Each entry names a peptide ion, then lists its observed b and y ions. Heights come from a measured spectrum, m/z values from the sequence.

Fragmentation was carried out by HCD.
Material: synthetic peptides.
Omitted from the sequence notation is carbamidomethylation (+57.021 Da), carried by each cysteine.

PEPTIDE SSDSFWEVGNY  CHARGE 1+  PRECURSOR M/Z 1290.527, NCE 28
moz:290.0983 rel:7 ion:b3
moz:296.1241 rel:7 ion:y2
moz:353.1456 rel:9 ion:y3
moz:377.1303 rel:10 ion:b4
moz:452.2140 rel:18 ion:y4
moz:524.1987 rel:35 ion:b5
moz:581.2566 rel:13 ion:y5
moz:710.2780 rel:50 ion:b6
moz:767.3359 rel:25 ion:y6
moz:839.3206 rel:100 ion:b7
moz:938.3890 rel:73 ion:b8
moz:995.4105 rel:23 ion:b9
moz:1109.4534 rel:9 ion:b10

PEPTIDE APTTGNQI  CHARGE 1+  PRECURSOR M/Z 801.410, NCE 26
moz:169.0972 rel:9 ion:b2
moz:260.1605 rel:11 ion:y2
moz:270.1448 rel:8 ion:b3
moz:371.1925 rel:23 ion:b4
moz:374.2034 rel:13 ion:y3
moz:428.2140 rel:21 ion:b5
moz:431.2249 rel:7 ion:y4
moz:532.2725 rel:52 ion:y5
moz:542.2569 rel:62 ion:b6
moz:633.3203 rel:21 ion:y6
moz:670.3155 rel:100 ion:b7
moz:730.3730 rel:46 ion:y7

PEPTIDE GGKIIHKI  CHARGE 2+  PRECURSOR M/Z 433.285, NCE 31
moz:115.0502 rel:8 ion:b2
moz:132.1019 rel:12 ion:y1
moz:243.1452 rel:36 ion:b3
moz:260.1969 rel:90 ion:y2
moz:303.6897 rel:5 ion:b6++
moz:356.2292 rel:70 ion:b4
moz:367.7372 rel:100 ion:b7++
moz:376.2631 rel:14 ion:y6++
moz:397.2558 rel:70 ion:y3
moz:404.7738 rel:18 ion:y7++
moz:469.3133 rel:24 ion:b5
moz:510.3398 rel:43 ion:y4
moz:606.3722 rel:66 ion:b6
moz:623.4239 rel:45 ion:y5
moz:734.4672 rel:8 ion:b7
moz:751.5189 rel:5 ion:y6

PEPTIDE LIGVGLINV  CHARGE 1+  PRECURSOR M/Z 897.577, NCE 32
moz:227.1754 rel:23 ion:b2
moz:232.1292 rel:23 ion:y2
moz:284.1969 rel:53 ion:b3
moz:345.2133 rel:14 ion:y3
moz:383.2653 rel:15 ion:b4
moz:440.2867 rel:100 ion:b5
moz:458.2973 rel:3 ion:y4
moz:515.3188 rel:5 ion:y5
moz:553.3708 rel:67 ion:b6
moz:614.3872 rel:3 ion:y6
moz:666.4549 rel:12 ion:b7
moz:671.4086 rel:6 ion:y7
moz:780.4978 rel:6 ion:b8
moz:784.4927 rel:2 ion:y8

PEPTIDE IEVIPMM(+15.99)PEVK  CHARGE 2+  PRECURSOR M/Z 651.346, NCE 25
moz:243.1339 rel:35 ion:b2
moz:342.2024 rel:59 ion:b3
moz:424.2062 rel:12 ion:y7++
moz:455.2864 rel:13 ion:b4
moz:472.2766 rel:4 ion:y4
moz:480.7483 rel:3 ion:y8++
moz:619.3120 rel:1 ion:y5
moz:750.3525 rel:1 ion:y6
moz:847.4052 rel:100 ion:y7
moz:960.4893 rel:15 ion:y8
moz:1059.5577 rel:16 ion:y9
moz:1188.6003 rel:1 ion:y10

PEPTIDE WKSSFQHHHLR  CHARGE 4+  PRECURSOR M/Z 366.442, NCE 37
moz:158.0944 rel:10 ion:b2++
moz:175.1190 rel:87 ion:y1
moz:213.1346 rel:20 ion:y3++
moz:233.7981 rel:2 ion:y5+++
moz:281.6641 rel:30 ion:y4++
moz:288.2030 rel:50 ion:y2
moz:350.1935 rel:26 ion:y5++
moz:414.2228 rel:2 ion:y6++
moz:425.2619 rel:100 ion:y3
moz:487.7570 rel:7 ion:y7++
moz:531.2730 rel:3 ion:y8++
moz:562.3209 rel:94 ion:y4
moz:699.3798 rel:32 ion:y5
moz:827.4384 rel:9 ion:y6
moz:974.5067 rel:3 ion:y7

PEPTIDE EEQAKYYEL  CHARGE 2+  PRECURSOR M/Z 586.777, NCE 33
moz:132.1019 rel:100 ion:y1
moz:259.0925 rel:19 ion:b2
moz:261.1445 rel:9 ion:y2
moz:387.1510 rel:15 ion:b3
moz:424.2078 rel:4 ion:y3
moz:458.1881 rel:10 ion:b4
moz:521.2298 rel:3 ion:b8++
moz:587.2712 rel:3 ion:y4
moz:715.3661 rel:18 ion:y5
moz:749.3464 rel:16 ion:b6
moz:786.4033 rel:19 ion:y6
moz:912.4098 rel:9 ion:b7
moz:914.4618 rel:5 ion:y7
moz:1041.4524 rel:4 ion:b8